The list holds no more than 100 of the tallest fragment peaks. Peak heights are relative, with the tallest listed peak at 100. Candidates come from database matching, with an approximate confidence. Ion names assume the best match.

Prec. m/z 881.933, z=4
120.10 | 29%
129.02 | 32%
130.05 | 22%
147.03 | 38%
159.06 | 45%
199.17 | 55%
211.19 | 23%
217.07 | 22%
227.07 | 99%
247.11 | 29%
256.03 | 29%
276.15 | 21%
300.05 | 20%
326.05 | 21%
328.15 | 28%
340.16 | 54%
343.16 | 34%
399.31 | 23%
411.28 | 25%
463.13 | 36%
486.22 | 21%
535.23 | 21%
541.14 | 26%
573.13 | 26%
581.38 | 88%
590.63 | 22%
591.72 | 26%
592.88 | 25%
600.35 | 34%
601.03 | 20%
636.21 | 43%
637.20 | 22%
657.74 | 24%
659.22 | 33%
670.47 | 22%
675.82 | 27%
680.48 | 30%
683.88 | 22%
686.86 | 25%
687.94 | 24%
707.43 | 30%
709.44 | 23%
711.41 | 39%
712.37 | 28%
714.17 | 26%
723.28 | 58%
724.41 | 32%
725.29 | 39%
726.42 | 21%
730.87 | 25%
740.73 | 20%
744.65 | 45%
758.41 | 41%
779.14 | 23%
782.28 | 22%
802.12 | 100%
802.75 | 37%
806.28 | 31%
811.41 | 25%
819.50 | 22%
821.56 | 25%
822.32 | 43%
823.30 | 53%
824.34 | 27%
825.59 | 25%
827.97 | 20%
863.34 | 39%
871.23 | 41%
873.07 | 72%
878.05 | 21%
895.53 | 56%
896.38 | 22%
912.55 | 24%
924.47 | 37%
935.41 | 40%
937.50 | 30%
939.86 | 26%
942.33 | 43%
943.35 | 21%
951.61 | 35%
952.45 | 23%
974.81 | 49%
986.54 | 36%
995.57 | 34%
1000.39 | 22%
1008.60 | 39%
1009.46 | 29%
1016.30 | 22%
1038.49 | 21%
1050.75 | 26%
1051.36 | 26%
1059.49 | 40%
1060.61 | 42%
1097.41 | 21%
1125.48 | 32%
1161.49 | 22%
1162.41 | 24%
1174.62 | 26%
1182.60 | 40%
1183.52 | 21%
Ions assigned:
- y1, 147.03
- y4, 535.23
- y5, 636.21
- y6, 723.28
- y7, 822.32
- y8, 935.41
- y10, 1161.49
- y10^2, 581.38
- b6, 659.22
- b7, 806.28
- b14^2, 802.12
- b16^2, 951.61
- b18^2, 1059.49
- b19^2, 1125.48
- b20^2, 1182.60
- y1-H2O, 129.02
- b10-NH3, 1097.41
- imm. F, 120.10
- imm. W, 159.06
- y5 iso1, 637.20
- y6 iso1, 724.41
Hits:
#1 SKSDQLFHNGLFIDWLSEMDPEIVSTQLM(+15.99)K: 99%
Modified residues: oxidation on M29
Molecular formula: C157H242N38O50S2
Monoisotopic mass: 3523.7003 Da
Explained intensity: 26%
Protein match: Integrator complex subunit 1 (IntS1, Q9W1C5)
Observed mass: 3523.703 Da
Residues the ladder does not order: S1-L6, H8-D14, W15-L16, S17-E18, P21-E22, Q27-M29

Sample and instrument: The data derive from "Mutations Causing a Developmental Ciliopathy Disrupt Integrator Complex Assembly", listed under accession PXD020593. Species in the dataset: Drosophila melanogaster and Homo sapiens. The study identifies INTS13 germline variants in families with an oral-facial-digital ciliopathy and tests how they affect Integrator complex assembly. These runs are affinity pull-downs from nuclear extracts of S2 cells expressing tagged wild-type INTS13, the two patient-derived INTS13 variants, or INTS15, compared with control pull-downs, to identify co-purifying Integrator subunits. Digestion protease: trypsin. The measurements were made on Orbitrap Fusion. The fragment scans are low resolution (about ±0.5 m/z).